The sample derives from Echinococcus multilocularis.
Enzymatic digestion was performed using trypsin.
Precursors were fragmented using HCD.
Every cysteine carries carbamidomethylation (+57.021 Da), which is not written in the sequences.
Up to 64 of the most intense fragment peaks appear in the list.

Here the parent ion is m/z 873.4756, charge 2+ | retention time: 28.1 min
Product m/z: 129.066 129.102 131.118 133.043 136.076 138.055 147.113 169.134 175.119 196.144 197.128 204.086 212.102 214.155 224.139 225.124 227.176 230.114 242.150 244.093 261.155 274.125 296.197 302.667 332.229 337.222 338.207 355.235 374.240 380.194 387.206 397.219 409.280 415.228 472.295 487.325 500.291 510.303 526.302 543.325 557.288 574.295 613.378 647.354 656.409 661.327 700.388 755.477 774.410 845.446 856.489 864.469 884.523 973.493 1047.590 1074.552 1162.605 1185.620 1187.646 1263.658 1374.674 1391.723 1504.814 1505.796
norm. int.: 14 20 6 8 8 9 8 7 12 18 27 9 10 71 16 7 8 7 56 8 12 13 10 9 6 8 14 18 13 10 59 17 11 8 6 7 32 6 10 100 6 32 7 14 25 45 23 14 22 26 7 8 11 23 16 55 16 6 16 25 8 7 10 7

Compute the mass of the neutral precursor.
The value is 1744.937 Da, the product of (m/z − 1.00728) and 2.

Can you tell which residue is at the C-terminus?
Lysine, written K.

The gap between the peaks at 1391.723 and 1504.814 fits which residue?
The residue matching the gap of 113.091 is leucine or isoleucine (L/I), residue mass 113.084.

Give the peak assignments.
147.113 [y1], 332.229 [y3], 543.325 [y5], 656.409 [y6], 755.477 [y7], 884.523 [y8], 1047.590 [y9], 1162.605 [y10], 1263.658 [y11], 1391.723 [y12], 1504.814 [y13], 242.150 [b2], 355.235 [b3], 129.102 [y1-H2O], 526.302 [y5-NH3], 224.139 [b2-H2O], 225.124 [b2-NH3], 337.222 [b3-H2O], 338.207 [b3-NH3], 1185.620 [b10-H2O], 214.155 [a2], 864.469 [precursor-H2O^2], 212.102 [int. PN], 227.176 [int. IL], 230.114 [int. QT], 397.219 [int. PNGK], 136.076 [Imm-Y]

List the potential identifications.
1. QILQTDYEVLPNGKK (confident, 99%)
Probable second peptide in the scan: GTSADQITQALSPTNSR (2+), giving 175.119 [y1], 574.295 [y5], 661.327 [y6], 774.410 [y7], 845.446 [y8], 1074.552 [y10], 1187.646 [y11]